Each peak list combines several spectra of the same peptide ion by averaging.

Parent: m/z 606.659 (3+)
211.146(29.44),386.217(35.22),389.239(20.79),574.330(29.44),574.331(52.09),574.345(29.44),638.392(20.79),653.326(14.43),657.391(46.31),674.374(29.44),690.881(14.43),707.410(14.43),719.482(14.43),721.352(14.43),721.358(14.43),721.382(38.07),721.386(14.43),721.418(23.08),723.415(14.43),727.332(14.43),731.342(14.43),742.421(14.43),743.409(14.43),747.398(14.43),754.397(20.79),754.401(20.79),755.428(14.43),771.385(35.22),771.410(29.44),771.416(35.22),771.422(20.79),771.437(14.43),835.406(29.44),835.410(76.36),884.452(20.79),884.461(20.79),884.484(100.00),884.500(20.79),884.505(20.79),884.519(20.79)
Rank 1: M[+15.9949]VAKVEPLVNM[+15.9949]GQITR
P(correct): 90%
Next best: -
Mods: oxidation on M1 and oxidation on M11
Formula: C77H136N22O24S2
Explained intensity: 40%
Order taken from the database: M1-E6, G12-Q13, I14-R16
Fragment annotation:
ion	m/z
b(7) 2+	386.22
y(3)	389.24
y(5)	574.33
b(6)	674.37
b(7)-CH4SO	707.41
y(6)	721.36
y(13)-NH3 2+	742.42
a(7)	743.41
b(7)-NH3	754.40
b(7)	771.41
y(7)	835.41
b(8)	884.48

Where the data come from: The origin of the sample is Zea mays. The fragmentation method was CID.